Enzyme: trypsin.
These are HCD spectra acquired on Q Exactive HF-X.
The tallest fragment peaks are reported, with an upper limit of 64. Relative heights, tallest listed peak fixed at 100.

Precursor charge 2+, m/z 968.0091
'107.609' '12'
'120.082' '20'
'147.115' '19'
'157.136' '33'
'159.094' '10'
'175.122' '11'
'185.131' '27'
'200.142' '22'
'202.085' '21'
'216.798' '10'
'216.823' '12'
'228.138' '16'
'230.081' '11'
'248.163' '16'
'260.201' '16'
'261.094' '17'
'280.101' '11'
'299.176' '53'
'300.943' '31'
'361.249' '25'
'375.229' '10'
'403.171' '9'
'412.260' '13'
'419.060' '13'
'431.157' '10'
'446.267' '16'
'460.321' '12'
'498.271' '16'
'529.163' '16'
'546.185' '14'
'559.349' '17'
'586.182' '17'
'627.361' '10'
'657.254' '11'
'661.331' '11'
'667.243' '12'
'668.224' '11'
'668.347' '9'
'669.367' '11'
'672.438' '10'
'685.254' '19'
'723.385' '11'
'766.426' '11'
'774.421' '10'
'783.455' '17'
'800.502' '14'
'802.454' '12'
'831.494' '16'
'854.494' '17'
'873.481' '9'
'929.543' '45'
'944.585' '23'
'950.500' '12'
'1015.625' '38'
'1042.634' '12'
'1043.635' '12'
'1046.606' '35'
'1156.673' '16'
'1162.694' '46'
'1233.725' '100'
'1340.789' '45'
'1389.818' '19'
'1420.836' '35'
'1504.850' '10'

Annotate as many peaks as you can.
120.082 = Imm-F; 147.115 = y1; 202.085 = b2; 228.138 = internal-GVA; 248.163 = y2; 361.249 = y3; 431.157 = b4; 460.321 = y4; 529.163 = b5-NH3; 546.185 = b5; 586.182 = b6-NH3; 685.254 = b7-NH3; 831.494 = y7; 944.585 = y8; 1015.625 = y9; 1162.694 = y10; 1233.725 = y11; 1389.818 = y13; 1504.850 = y14

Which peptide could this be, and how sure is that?
1. SNDNDGVAFAIEELVLTK	90%